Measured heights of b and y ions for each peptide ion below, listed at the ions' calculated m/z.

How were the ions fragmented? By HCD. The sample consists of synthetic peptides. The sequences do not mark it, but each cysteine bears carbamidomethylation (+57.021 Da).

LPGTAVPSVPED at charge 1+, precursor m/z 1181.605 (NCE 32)
```
263.087:3 y2
360.140:100 y3
369.213:5 b4
440.250:20 b5
459.209:8 y4
539.319:39 b6
643.293:32 y6
723.404:12 b8
742.362:4 y7
822.472:17 b9
```

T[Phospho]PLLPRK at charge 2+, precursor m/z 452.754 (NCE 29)
```
147.113:7 y1
279.074:2 b2
303.214:1 y2
313.721:1 y5++
362.247:64 y6++
392.158:3 b3
400.267:51 y3
513.351:100 y4
626.435:54 y5
723.488:63 y6
```

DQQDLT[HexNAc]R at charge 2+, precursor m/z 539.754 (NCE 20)
```
175.119:9 y1
244.093:89 b2
372.151:19 b3
418.211:10 y5++
479.246:9 y2
487.178:8 b4
592.330:12 y3
600.262:4 b5
707.357:42 y4
835.416:100 y5
```

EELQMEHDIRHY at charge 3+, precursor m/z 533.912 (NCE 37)
```
182.081:18 y1
259.092:26 b2
294.666:21 y4++
319.140:39 y2
352.180:2 y5++
420.709:100 y6++
475.241:32 y3
485.230:21 y7++
550.751:42 y8++
588.325:84 y4
614.780:10 y9++
671.322:11 y10++
703.352:52 y5
735.843:1 y11++
840.411:33 y6
969.454:22 y7
1100.494:18 y8
1228.553:1 y9
```

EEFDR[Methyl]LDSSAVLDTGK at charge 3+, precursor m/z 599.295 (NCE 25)
```
147.113:2 y1
204.134:5 y2
259.092:14 b2
267.150:3 y5++
305.182:22 y3
316.684:15 y6++
352.203:5 y7++
395.719:4 y8++
420.209:33 y4
439.235:3 y9++
460.211:2 b7++
503.727:1 b8++
533.293:100 y5
547.243:3 b9++
582.762:3 b10++
632.361:86 y6
638.349:8 y12++
695.862:25 y13++
703.398:53 y7
769.396:96 y14++
790.430:23 y8
833.918:9 y15++
877.463:22 y9
919.416:4 b7
992.490:9 y10
1006.448:2 b8
1093.480:2 b9
1164.517:6 b10
1263.585:1 b11
```

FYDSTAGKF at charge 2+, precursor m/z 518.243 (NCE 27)
```
166.086:32 y1
294.181:6 y2
311.139:22 b2
351.203:14 y3
422.240:11 y4
426.166:9 b3
523.287:12 y5
610.320:25 y6
725.346:100 y7
870.399:10 b8
888.410:44 y8
```

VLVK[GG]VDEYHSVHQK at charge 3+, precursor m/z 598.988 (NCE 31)
```
147.113:6 y1
213.160:62 b2
275.171:12 y2
312.228:4 b3
368.198:8 y6++
412.230:17 y3
449.730:9 y7++
511.299:5 y4
514.251:5 y8++
554.366:5 b4
571.765:11 y9++
598.331:20 y5
599.317:32 b9++
621.299:35 y10++
653.434:1 b5
735.390:19 y6
742.368:81 y11++
760.896:2 b12++
791.902:100 y12++
848.444:24 y13++
897.504:1 b7
898.453:9 y7
1027.496:6 y8
1142.522:14 y9
1241.591:17 y10
```

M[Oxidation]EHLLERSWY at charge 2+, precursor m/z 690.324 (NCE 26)
```
414.144:27 b3
527.228:27 b4
552.285:100 y8++
599.787:55 b9++
611.294:18 y4
740.336:27 y5
853.420:64 y6
966.504:55 y7
1103.563:27 y8
```

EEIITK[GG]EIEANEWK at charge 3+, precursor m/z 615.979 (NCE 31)
```
147.113:14 y1
259.092:37 b2
333.192:33 y2
372.177:30 b3
462.235:7 y3
576.278:27 y4
630.815:28 y9++
647.315:56 y5
681.338:58 y10++
737.880:22 y11++
776.357:100 y6
794.422:9 y12++
889.441:51 y7
957.489:4 b7
1018.484:39 y8
1260.622:4 y9
1361.670:6 y10
```